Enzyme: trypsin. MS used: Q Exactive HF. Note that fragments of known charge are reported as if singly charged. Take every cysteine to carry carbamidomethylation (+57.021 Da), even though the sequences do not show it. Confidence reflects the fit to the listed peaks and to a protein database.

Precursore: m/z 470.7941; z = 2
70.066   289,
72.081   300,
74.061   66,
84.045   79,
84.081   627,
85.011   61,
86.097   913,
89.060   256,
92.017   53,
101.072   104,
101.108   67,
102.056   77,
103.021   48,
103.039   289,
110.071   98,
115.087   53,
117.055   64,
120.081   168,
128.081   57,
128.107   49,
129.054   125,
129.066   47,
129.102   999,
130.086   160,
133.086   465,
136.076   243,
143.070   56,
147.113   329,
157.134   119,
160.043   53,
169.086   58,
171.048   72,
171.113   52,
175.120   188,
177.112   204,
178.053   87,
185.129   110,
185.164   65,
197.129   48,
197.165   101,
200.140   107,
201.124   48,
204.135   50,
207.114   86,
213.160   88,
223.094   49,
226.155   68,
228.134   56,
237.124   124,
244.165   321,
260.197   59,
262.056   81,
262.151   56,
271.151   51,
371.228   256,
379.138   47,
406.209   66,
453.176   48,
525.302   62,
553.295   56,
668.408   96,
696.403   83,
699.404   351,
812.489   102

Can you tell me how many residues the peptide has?
9 residues.

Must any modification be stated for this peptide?
No, there is none to report.

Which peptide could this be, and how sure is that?
  KIGPDGLIK (confident)

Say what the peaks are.
70.066 = imm. P, 84.081 = imm. K-NH3, 86.097 = imm. L/I, 101.108 = a1, 129.102 = y1-H2O, 130.086 = y1-NH3, 147.113 = y1, 260.197 = y2, 699.404 = y7, 812.489 = y8

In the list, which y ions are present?
y1, y2, y7 and y8.

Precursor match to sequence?
m/z calculated: 470.7949. Resulting error: -1.8 ppm.

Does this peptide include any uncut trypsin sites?
No cut occurred after K1, so the count is 1.